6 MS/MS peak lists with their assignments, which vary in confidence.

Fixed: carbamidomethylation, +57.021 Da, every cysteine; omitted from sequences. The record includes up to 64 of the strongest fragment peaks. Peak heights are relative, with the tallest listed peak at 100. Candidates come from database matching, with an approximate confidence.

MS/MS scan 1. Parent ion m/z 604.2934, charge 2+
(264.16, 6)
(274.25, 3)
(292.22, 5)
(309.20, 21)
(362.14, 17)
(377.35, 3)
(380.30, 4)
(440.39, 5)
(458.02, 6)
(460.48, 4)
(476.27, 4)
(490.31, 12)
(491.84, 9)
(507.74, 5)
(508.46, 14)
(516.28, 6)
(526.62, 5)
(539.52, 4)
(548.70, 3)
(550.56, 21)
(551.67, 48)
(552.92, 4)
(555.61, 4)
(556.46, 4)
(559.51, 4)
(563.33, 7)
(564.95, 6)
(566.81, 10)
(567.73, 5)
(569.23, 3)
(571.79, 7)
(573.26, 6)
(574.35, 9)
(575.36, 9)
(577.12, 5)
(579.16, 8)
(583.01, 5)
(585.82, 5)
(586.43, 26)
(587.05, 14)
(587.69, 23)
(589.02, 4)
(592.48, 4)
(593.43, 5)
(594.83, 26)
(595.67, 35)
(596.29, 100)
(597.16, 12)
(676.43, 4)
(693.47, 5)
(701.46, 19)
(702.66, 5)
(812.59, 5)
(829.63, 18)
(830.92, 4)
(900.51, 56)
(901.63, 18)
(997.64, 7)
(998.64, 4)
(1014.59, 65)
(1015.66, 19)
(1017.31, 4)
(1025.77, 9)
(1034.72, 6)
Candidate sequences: no peptide assigned

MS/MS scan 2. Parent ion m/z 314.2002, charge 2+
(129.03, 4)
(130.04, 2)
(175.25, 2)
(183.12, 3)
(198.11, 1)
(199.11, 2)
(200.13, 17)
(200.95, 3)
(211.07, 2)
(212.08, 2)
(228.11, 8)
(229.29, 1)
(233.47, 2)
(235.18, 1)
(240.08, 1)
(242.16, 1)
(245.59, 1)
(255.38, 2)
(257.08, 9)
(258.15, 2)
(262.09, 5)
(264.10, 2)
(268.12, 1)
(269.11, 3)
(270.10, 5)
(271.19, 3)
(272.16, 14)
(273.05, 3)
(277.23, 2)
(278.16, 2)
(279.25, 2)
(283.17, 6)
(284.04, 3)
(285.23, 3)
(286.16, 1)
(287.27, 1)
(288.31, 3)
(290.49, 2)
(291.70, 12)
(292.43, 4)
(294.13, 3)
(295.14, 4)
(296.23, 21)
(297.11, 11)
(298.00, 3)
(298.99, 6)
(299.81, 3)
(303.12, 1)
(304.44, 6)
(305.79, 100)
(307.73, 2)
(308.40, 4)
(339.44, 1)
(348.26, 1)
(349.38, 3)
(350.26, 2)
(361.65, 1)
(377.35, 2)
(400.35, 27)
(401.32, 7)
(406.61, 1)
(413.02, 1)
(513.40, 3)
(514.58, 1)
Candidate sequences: unidentified

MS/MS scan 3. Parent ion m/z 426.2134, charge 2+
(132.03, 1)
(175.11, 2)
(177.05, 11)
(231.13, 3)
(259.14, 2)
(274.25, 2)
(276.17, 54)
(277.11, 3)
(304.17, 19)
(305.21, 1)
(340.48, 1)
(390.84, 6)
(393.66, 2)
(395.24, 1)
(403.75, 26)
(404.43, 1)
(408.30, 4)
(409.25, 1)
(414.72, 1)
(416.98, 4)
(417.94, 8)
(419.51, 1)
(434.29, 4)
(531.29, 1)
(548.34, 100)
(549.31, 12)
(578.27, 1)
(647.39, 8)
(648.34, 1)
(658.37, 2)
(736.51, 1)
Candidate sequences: no confident match

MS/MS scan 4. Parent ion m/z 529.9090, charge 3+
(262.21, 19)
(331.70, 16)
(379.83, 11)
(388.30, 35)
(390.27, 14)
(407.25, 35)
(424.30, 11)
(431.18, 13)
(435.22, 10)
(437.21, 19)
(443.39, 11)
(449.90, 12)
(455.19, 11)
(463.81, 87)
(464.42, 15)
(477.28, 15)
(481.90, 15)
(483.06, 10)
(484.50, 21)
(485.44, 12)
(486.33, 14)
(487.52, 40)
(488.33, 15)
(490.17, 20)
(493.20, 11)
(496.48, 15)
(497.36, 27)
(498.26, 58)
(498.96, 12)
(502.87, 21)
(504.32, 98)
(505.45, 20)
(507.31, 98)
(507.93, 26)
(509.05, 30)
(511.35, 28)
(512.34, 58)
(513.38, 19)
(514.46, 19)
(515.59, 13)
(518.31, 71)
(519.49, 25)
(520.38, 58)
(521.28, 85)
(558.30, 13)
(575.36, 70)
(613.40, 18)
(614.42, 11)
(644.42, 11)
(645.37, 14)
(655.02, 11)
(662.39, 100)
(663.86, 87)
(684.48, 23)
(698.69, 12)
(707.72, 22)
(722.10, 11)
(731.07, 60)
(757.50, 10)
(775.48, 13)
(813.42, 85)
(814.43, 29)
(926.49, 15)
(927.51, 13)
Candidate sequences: not identified

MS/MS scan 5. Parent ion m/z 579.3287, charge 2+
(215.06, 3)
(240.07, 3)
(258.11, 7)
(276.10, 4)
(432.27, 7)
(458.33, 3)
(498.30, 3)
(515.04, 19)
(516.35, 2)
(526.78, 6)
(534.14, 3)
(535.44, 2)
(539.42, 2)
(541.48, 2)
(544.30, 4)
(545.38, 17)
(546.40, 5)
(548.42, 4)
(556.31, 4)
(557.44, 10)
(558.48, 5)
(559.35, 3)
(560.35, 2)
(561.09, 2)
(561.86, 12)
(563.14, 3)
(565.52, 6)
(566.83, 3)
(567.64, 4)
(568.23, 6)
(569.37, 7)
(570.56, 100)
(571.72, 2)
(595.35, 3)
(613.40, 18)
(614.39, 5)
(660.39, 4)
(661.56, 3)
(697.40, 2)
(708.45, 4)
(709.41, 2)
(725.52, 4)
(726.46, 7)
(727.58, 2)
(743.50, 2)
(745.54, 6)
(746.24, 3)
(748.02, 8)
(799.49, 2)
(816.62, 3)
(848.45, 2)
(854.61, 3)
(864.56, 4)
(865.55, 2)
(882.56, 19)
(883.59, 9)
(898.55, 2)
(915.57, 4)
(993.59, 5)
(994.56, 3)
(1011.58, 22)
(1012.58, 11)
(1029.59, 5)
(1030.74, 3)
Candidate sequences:
* ELQELLREK: 0.80
Matched peaks:
mz,ion
276.10,y2
432.27,y3
545.38,y4
915.57,y7
458.33,y7^2+
515.04,y8^2+
613.40,b5
726.46,b6
882.56,b7
1011.58,b8
898.55,y7-17
595.35,b5-18
708.45,b6-18
864.56,b7-18
993.59,b8-18
570.56,precursor-18^2+
546.40,y4 isotope
614.39,b5 isotope
727.58,b6 isotope
883.59,b7 isotope
1012.58,b8 isotope

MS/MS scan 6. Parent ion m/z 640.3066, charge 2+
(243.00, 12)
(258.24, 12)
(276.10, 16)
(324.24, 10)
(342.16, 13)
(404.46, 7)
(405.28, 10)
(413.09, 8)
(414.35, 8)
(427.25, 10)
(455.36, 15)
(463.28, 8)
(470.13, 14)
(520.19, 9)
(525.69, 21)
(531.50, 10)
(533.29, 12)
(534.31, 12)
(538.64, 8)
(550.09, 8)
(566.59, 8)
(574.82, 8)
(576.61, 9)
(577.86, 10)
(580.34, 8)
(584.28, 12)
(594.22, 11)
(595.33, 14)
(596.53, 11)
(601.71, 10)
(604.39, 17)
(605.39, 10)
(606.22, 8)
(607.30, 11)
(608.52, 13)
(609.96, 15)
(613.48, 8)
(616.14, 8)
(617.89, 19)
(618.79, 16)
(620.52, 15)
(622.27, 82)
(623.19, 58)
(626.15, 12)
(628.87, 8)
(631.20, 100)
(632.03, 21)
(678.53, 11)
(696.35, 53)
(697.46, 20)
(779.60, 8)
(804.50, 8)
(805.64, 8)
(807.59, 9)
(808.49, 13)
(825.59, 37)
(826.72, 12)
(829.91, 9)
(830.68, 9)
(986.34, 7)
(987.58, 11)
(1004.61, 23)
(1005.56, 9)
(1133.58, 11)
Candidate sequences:
* (-17.03)-QTELEYKEEK: 0.98
Matched peaks:
mz,ion
276.10,y2
405.28,y3
533.29,y4
696.35,y5
825.59,y6
534.31,y8^2+
342.16,b3
455.36,b4
584.28,b5
1004.61,b8
1133.58,b9
258.24,y2-18
808.49,y6-17
404.46,y6-18^2+
324.24,b3-18
986.34,b8-18
987.58,b8-17
427.25,a4
631.20,precursor-18^2+
697.46,y5 isotope
826.72,y6 isotope
1005.56,b8 isotope

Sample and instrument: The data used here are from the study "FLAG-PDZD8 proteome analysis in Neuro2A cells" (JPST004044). The sample originates from Mus musculus. FLAG immunopurification from whole cell extracts, SDS-PAGE with silver staining, shotgun LC-MS/MS on an LTQ Orbitrap. Digestion of the proteins employed trypsin. Acquired on LTQ Orbitrap. The fragment scans are low resolution (about ±0.5 m/z).